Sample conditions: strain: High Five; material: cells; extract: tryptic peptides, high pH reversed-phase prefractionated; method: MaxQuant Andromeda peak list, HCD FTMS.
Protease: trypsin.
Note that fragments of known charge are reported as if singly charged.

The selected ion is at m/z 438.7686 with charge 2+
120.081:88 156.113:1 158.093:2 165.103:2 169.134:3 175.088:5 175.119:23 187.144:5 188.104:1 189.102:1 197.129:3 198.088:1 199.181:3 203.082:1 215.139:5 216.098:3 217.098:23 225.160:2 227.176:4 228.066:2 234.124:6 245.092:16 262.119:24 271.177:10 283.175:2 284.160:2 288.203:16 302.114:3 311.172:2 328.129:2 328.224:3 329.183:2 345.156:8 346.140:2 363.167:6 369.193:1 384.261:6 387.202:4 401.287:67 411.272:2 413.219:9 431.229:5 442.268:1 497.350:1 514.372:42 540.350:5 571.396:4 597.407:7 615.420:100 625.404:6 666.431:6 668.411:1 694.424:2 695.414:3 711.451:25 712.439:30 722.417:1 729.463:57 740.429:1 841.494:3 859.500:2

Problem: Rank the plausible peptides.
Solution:
- FNTIILR 99%

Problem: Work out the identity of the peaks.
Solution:
mz,ion
175.119,y1
288.203,y2
401.287,y3
514.372,y4
615.420,y5
729.463,y6
262.119,b2
363.167,b3
158.093,y1-NH3
271.177,y2-NH3
384.261,y3-NH3
497.350,y4-NH3
597.407,y5-H2O
711.451,y6-H2O
712.439,y6-NH3
245.092,b2-NH3
345.156,b3-H2O
346.140,b3-NH3
234.124,a2
187.144,int. TI-CO
188.104,int. NT-CO
197.129,int. TI-H2O
198.088,int. NT-H2O
199.181,int. II-CO
215.139,int. TI
216.098,int. NT
227.176,int. II
311.172,int. NTI-H2O
328.224,int. TII
329.183,int. NTI
442.268,int. NTII
120.081,F immonium

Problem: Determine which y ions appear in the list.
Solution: y1, y2, y3, y4, y5 and y6.

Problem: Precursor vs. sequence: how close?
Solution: Since the calculated m/z is 438.7687, the error works out to -0.3 ppm.

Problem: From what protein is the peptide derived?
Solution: Large ribosomal subunit protein eL18 (RpL18, Q962Y8, Spodoptera frugiperda), residues 43 to 49; it is shared, with other genes numbering 2.